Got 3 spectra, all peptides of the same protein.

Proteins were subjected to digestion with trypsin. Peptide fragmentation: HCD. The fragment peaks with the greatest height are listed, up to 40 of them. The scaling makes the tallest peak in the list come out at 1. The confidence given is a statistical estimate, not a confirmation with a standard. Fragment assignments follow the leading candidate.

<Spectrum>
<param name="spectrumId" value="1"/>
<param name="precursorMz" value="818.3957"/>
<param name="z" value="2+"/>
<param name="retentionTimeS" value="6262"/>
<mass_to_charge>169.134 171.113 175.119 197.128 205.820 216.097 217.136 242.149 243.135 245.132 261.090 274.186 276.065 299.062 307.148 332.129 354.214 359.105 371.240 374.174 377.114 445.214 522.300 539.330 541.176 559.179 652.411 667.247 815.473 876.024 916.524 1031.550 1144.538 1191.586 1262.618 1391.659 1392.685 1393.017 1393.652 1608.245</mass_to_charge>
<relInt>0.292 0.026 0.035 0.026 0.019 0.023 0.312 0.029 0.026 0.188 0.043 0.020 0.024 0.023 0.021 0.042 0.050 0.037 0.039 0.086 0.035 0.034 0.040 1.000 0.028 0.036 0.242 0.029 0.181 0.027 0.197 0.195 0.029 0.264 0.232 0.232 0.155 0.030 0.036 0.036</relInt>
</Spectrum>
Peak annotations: y1+ = 175.119, y2+ = 274.186, y3+ = 371.240, y5+ = 539.330, y6+ = 652.411, y7+ = 815.473, y8+ = 916.524, y9+ = 1031.550, y10+ = 1191.586, y11+ = 1262.618, y12+ = 1391.659, b2+ = 245.132, b3+ = 374.174, b4+ = 445.214, y3-NH3+ = 354.214, y5-NH3+ = 522.300, a2+ = 217.136, internal PV-CO = 169.134, internal PV = 197.128, internal ME = 261.090, internal C(cam)D = 276.065, internal MEA = 332.129, internal C(cam)DT = 377.114
Best candidate: LMEAC(cam)DTYIPAPVR
Estimated confidence: 0.99

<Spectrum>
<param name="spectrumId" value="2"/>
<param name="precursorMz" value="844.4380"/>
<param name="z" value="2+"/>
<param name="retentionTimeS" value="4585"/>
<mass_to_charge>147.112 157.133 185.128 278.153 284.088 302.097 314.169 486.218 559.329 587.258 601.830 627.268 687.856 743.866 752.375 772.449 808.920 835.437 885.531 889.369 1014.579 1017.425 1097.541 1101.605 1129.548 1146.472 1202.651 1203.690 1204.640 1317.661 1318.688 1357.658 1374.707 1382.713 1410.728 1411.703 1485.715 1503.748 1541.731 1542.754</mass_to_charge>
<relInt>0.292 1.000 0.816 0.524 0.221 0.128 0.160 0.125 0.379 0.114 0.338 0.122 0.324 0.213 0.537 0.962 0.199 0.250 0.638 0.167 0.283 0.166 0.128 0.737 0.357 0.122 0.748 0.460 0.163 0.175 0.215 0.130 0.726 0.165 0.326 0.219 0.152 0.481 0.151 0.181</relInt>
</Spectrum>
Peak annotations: y1+ = 147.112, y2+ = 278.153, y5+ = 559.329, y7+ = 772.449, y8+ = 885.531, y9+ = 1014.579, y10+ = 1101.605, y11+ = 1202.651, y11++ = 601.830, y13+ = 1374.707, y13++ = 687.856, y14+ = 1503.748, y14++ = 752.375, y15++ = 808.920, b2+ = 185.128, b3+ = 314.169, b5+ = 486.218, b6+ = 587.258, b11+ = 1129.548, b14+ = 1410.728, y13-NH3+ = 1357.658, y14-H2O+ = 1485.715, y14-NH3++ = 743.866, a2+ = 157.133, parent-H2O++ = 835.437, internal EGD-H2O = 284.088, internal EGD = 302.097
Best candidate: ALEGDTSEIGRPAIMK
Estimated confidence: 0.99
Another precursor seems to contribute: GTLTNGEQFDSSYDR, charge 2, m/z 845.37; its peaks: y5+ = 627.268, y7+ = 889.369, y8+ = 1017.425, y9+ = 1146.472

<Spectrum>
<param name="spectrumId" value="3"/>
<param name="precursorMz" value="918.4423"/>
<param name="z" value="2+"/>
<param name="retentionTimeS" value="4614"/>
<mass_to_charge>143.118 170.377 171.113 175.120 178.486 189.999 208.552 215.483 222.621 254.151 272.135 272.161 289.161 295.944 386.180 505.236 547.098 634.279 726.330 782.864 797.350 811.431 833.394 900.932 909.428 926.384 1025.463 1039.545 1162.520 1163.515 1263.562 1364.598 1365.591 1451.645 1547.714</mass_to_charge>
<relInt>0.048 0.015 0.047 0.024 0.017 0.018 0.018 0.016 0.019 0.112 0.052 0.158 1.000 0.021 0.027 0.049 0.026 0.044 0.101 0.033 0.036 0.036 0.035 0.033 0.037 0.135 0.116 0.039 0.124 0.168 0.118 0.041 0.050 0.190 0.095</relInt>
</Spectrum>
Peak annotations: y1+ = 175.120, y2+ = 289.161, y4+ = 505.236, y5+ = 634.279, y6+ = 797.350, y7+ = 926.384, y8+ = 1025.463, y9+ = 1162.520, y10+ = 1263.562, y11+ = 1364.598, y12+ = 1451.645, y12++ = 726.330, y13++ = 782.864, y14++ = 833.394, b2+ = 171.113, b3+ = 272.161, b8+ = 811.431, b10+ = 1039.545, b14+ = 1547.714, y2-NH3+ = 272.135, y3-H2O+ = 386.180, b3-H2O+ = 254.151, a2+ = 143.118, parent-H2O++ = 909.428, y9+ iso1 = 1163.515, y11+ iso1 = 1365.591
Best candidate: GITISTTHVEYETDNR
Estimated confidence: 0.99

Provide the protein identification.
Elongation factor Tu (tuf, Q6MJ00, Bdellovibrio bacteriovorus).

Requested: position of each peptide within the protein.
GITISTTHVEYETDNR (60-75), ALEGDTSEIGRPAIMK (178-193), LMEACDTYIPAPVR (194-207).

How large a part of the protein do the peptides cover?
The protein has 396 residues and they cover 46 of them (12%).